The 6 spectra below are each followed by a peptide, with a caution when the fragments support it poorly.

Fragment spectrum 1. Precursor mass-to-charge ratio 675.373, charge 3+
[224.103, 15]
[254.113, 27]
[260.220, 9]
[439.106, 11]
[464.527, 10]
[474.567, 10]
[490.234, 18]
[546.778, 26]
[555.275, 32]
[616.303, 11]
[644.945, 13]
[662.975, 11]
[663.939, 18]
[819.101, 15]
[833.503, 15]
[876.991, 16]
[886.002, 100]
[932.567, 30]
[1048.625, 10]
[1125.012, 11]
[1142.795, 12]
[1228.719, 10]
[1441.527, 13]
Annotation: 833.50 -> y7+; 932.57 -> y8+; 886.00 -> y15++; 254.11 -> b3+; 490.23 -> b9++; 546.78 -> b10++; 876.99 -> y15-H2O++
ID: S(-h2o)PSELFAQHIVTIVHHVK
P(correct): 0.15
Competing matches: SPS(-h2o)ELFAQHIVTIVHHVK [0.15]; SPSE(-h2o)LFAQHIVTIVHHVK [0.05]; other [0.65]
The site of the modification is ambiguous.

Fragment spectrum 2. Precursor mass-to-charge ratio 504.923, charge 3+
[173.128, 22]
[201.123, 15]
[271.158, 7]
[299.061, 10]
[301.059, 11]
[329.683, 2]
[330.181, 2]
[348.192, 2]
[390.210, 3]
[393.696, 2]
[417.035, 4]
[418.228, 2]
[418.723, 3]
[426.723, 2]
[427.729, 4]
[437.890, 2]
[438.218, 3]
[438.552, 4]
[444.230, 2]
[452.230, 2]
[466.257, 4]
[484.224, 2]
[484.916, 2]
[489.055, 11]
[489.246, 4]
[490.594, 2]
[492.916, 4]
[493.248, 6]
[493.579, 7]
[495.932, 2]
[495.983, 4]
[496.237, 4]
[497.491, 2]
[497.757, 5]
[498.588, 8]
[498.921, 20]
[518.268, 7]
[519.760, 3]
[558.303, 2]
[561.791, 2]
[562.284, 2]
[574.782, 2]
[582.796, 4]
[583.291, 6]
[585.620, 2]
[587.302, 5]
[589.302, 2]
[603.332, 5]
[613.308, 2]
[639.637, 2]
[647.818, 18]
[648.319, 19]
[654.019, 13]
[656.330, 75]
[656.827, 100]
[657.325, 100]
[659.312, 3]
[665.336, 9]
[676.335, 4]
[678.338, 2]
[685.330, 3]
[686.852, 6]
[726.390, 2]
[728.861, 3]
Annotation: nothing assigned
ID: unassigned

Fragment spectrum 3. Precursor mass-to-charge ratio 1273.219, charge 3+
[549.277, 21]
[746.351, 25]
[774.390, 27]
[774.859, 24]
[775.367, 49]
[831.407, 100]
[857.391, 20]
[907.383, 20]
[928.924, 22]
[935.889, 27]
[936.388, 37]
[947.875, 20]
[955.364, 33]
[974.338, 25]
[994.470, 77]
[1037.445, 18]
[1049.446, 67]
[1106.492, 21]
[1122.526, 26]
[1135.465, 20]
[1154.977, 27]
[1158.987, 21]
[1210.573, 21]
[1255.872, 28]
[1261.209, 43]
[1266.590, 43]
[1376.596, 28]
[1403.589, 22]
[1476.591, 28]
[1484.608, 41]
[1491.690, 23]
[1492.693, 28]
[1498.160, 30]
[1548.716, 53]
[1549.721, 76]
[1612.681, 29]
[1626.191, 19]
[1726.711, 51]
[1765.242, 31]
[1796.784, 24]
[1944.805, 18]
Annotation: 549.28 -> y5+; 774.39 -> y7+; 831.41 -> y8+; 994.47 -> y9+; 1122.53 -> y10+; 1266.59 -> y12+; 1491.69 -> y14+; 746.35 -> y14++; 1548.72 -> y15+; 774.86 -> y15++; 1037.45 -> y20++; 1049.45 -> b11-NH3+; 1484.61 -> b15-NH3+; 1612.68 -> b16-NH3+; 1726.71 -> b17-NH3+; 907.38 -> b18-NH3++; 1944.81 -> b19-NH3+; 1154.98 -> b23-NH3++; 1403.59 -> b28-NH3++; 1626.19 -> b32-NH3++; 775.37 -> y15++ iso1; 1492.69 -> y14+ iso1; 1549.72 -> y15+ iso1
ID: QPSGGQMHSGVGSYQQNSMGSYGPQGSQYGPQGGYPR selected as M+1
P(correct): 0.35
Competing matches: QPSGGQMHSGVGSYQQN(deam)SMGSYGPQGSQYGPQGGYPR [0.25]; Q(deam)PSGGQMHSGVGSYQQNSMGSYGPQGSQYGPQGGYPR [0.15]; QPSGGQMHSGVGSYQQ(deam)NSMGSYGPQGSQYGPQGGYPR [0.05]; other [0.20]

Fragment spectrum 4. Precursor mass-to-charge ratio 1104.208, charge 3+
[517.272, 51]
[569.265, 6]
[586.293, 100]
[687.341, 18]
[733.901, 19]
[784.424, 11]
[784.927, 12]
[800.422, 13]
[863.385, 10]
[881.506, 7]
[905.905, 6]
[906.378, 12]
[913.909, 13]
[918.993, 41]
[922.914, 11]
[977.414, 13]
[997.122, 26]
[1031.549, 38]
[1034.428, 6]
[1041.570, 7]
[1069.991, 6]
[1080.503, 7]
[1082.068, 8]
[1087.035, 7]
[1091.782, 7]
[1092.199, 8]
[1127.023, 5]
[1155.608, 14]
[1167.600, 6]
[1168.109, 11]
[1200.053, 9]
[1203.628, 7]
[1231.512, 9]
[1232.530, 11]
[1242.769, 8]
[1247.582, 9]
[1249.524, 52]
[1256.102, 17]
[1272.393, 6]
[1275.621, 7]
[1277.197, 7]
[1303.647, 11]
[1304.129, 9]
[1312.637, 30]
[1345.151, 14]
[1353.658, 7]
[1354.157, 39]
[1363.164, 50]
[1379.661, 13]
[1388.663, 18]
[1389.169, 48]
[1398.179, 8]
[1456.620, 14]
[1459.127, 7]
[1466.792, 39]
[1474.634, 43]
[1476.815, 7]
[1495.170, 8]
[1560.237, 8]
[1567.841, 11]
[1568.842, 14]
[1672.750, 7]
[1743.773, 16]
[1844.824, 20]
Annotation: 517.27 -> y5+; 586.29 -> y6+; 687.34 -> y7+; 800.42 -> y8+; 1041.57 -> y10+; 1155.61 -> y11+; 1466.79 -> y14+; 733.90 -> y14++; 1567.84 -> y15+; 784.42 -> y15++; 918.99 -> y18++; 1031.55 -> y20++; 1082.07 -> y21++; 1167.60 -> y24++; 906.38 -> b11+; 977.41 -> b12+; 1034.43 -> b13+; 1249.52 -> b16+; 1474.63 -> b18+; 1672.75 -> b20+; 1743.77 -> b21+; 1844.82 -> b22+; 569.27 -> y6-NH3+; 1231.51 -> b16-H2O+; 1456.62 -> b18-H2O+; 784.93 -> y15++ iso1; 1168.11 -> y24++ iso1; 1568.84 -> y15+ iso1
ID: FGAM(ox)GGGGPSAAGGGTPQPTATPTLNQLLTS(-h2o)PSSAR
P(correct): 0.40
Competing matches: other [0.60]

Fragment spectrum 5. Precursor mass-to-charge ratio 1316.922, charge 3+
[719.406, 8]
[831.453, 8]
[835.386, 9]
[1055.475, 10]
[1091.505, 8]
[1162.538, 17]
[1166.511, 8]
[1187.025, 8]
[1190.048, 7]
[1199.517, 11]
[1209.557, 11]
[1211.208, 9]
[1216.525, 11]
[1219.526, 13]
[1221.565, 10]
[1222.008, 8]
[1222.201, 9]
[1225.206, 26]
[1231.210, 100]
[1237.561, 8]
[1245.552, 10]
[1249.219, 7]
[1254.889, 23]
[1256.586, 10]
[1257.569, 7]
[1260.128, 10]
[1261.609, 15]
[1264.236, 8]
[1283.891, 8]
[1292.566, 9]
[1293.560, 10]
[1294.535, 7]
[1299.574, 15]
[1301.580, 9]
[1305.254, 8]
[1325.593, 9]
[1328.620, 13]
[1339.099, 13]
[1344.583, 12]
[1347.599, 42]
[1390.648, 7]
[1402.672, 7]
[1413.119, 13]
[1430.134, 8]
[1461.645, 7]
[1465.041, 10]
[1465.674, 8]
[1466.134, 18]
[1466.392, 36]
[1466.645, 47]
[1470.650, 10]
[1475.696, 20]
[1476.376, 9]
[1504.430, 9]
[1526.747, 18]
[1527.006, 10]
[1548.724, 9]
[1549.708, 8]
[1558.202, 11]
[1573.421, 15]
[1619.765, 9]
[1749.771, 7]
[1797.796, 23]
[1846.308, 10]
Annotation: nothing assigned
ID: no reliable match

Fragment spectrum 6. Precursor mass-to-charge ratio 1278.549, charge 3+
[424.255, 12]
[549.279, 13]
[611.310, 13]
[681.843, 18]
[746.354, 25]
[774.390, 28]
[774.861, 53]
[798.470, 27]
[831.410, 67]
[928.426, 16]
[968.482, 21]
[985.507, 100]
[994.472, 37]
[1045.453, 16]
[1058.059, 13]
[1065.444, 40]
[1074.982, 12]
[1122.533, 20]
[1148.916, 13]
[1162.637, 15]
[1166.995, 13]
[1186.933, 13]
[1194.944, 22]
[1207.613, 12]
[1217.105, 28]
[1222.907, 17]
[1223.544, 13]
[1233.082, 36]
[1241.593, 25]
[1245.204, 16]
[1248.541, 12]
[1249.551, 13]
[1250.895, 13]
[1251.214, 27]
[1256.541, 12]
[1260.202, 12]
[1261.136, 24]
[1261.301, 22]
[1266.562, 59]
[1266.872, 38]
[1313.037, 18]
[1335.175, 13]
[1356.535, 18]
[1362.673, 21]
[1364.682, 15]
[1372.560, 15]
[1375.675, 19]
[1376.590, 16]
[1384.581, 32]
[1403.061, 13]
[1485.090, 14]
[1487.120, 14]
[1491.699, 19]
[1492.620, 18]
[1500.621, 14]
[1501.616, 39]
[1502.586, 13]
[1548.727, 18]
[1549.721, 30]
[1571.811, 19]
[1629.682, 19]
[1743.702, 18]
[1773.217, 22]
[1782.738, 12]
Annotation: 549.28 -> y5+; 774.39 -> y7+; 831.41 -> y8+; 994.47 -> y9+; 1122.53 -> y10+; 1491.70 -> y14+; 746.35 -> y14++; 1548.73 -> y15+; 774.86 -> y15++; 928.43 -> y18++; 1376.59 -> y26++; 1313.04 -> b26++; 1249.55 -> y12-NH3+; 1065.44 -> b11-NH3+; 1372.56 -> b14-NH3+; 1500.62 -> b15-NH3+; 1743.70 -> b17-NH3+; 1773.22 -> b35-NH3++; 1549.72 -> y15+ iso1
ID: QPSGGQM(ox)HSGVGSYQQN(deam)SMGSYGPQGSQYGPQGGYPR
P(correct): 0.65
Competing matches: QPSGGQMHSGVGSYQQN(deam)SM(ox)GSYGPQGSQYGPQGGYPR [0.15]; other [0.20]
The site of the modification is ambiguous.
Protein match: AT-rich interactive domain-containing protein 1A (Arid1a, A2BH40)

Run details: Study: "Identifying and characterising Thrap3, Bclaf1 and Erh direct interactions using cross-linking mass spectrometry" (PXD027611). Taxon: Mus musculus. Endogenous BAF complex was immunoprecipitated with an anti-Arid1a antibody from mouse embryonic stem cell nuclear extracts and cross-linked on beads with the MS-cleavable cross-linker DSSO to map protein interaction surfaces. Several independent cross-linking experiments were analysed, revealing cross-links among co-purifying Thrap3, Bclaf1 and Erh. Proteins were proteolysed with trypsin. The instrument was Orbitrap Fusion Lumos, and the fragmentation method was CID.